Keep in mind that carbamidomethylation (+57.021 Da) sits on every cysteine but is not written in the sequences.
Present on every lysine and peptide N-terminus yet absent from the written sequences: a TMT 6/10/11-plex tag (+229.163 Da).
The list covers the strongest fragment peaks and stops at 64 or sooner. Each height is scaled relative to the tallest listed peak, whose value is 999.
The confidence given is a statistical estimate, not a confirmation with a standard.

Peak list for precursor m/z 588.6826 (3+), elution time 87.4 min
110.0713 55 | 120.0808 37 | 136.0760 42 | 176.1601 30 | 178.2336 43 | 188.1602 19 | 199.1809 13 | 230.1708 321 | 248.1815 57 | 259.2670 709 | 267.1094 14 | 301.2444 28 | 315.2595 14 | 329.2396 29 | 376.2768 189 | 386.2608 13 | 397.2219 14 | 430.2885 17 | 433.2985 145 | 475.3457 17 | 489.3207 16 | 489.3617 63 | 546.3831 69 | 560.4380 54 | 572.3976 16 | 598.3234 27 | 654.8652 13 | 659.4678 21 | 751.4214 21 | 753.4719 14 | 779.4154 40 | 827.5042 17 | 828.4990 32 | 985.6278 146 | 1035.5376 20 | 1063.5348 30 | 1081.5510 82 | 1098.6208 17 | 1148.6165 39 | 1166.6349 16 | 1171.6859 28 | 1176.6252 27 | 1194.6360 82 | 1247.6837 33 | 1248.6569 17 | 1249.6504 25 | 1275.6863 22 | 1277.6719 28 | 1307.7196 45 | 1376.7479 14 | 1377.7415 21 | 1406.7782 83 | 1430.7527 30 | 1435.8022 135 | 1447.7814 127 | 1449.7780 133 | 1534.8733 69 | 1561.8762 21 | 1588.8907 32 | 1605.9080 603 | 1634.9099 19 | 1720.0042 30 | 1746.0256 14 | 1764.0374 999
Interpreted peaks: -
Rank 1: unassigned
Observed mass: 1763.026 Da

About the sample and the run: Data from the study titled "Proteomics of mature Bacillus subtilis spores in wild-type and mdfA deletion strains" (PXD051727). In terms of species, the sample is from Bacillus subtilis PY79. Sample details: strain: PY79; material: mature spores; extract: high pH reversed-phase peptide fraction; fraction: 6. The proteins had been digested by trypsin. Source instrument: Orbitrap Fusion.